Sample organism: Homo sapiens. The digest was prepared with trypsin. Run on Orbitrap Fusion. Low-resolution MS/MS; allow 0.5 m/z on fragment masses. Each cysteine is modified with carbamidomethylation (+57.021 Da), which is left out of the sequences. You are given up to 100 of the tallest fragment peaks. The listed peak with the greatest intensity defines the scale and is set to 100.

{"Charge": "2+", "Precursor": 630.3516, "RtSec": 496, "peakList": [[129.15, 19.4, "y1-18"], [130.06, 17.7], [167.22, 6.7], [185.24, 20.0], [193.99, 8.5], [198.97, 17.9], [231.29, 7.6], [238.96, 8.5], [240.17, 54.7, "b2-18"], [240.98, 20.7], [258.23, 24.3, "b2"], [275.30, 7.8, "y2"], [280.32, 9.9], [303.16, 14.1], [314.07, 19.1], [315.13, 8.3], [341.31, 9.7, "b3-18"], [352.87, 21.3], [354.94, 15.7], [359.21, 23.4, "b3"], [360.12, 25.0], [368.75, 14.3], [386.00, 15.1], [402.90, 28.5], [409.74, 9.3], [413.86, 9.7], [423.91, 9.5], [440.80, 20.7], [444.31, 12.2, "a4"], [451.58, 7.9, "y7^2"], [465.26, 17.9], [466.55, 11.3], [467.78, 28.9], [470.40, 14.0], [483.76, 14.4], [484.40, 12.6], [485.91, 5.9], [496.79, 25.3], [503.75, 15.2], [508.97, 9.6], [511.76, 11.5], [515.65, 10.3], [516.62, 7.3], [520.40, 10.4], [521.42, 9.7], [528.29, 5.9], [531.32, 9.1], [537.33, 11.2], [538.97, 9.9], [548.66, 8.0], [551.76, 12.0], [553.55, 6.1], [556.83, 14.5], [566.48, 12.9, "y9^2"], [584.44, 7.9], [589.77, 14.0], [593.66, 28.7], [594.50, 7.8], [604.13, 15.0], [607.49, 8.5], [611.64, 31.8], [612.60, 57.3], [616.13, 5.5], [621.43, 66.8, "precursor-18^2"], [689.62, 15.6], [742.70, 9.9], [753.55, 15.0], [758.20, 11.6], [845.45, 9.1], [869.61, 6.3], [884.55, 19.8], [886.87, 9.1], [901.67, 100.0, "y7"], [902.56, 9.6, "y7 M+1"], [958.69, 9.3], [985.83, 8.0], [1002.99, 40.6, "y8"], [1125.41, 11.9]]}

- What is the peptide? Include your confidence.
  QETLRDLEKK (probable, 95%)

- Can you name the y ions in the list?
  y2, y7, y8 and y9.

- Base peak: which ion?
  You are looking at y7 at m/z 901.67, which corresponds to the last 7 residues (LRDLEKK), charge 1+.

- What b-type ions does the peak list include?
  b2 and b3.

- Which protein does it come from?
  Dynein regulatory complex subunit 7 (DRC7, Q8IY82), residues 46 to 55.